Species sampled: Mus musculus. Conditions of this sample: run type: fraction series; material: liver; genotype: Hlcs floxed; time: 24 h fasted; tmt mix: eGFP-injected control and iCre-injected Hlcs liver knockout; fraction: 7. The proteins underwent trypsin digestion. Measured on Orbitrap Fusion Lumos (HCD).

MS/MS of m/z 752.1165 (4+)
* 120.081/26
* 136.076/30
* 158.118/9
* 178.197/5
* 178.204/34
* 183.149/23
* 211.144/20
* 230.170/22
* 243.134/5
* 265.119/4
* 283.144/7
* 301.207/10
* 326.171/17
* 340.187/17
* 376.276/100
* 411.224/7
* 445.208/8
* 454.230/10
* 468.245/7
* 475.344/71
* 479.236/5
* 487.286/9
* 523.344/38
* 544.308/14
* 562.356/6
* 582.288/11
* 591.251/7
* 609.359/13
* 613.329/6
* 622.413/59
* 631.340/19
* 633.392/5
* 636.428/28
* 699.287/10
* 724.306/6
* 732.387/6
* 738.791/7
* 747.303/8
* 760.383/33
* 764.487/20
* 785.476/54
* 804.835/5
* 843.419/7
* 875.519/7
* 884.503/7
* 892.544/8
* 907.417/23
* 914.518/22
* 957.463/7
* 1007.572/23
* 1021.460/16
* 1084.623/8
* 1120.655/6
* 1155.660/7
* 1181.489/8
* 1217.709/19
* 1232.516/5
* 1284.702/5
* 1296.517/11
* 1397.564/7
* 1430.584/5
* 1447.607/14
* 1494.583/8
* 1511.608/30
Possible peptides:
1. (tmt)-AWGSEM(ox)NC(cam)DTNPLEAGLEYFVK(tmt) (0.99)
Molecular formula: C127[13C]8H203N29[15N]2O42S2; Calculated monoisotopic mass: 3004.4352 Da; Precursor mass error: +0.5 ppm; Species: Mus musculus; Measured neutral mass: 3004.437 Da; Stretches of unproven order: P12-L13, G16-L17
Peaks accounted for:
120.08	Imm-F
136.08	Imm-Y
183.15	int. PL-CO
211.14	int. PL
230.17	cleaved tag
243.13	int. LE
301.21	b1
340.19	int. PLE
376.28	y1
411.22	int. PLEA
454.23	int. NPLE
468.25	int. PLEAG
475.34	y2
487.29	b2
544.31	b3
613.33	b4-H2O
622.41	y3
631.34	b4
732.39	a5
760.38	b5
785.48	y4
843.42	b6-CH4SO
907.42	b6
914.52	y5
957.46	b7-CH4SO
1021.46	b7
1084.62	y7
1155.66	y8
1181.49	b8
1232.52	b9-CH4SO
1284.70	y9
1296.52	b9
1397.56	b10
1447.61	b11-CH4SO
1494.58	b11-NH3
1511.61	b11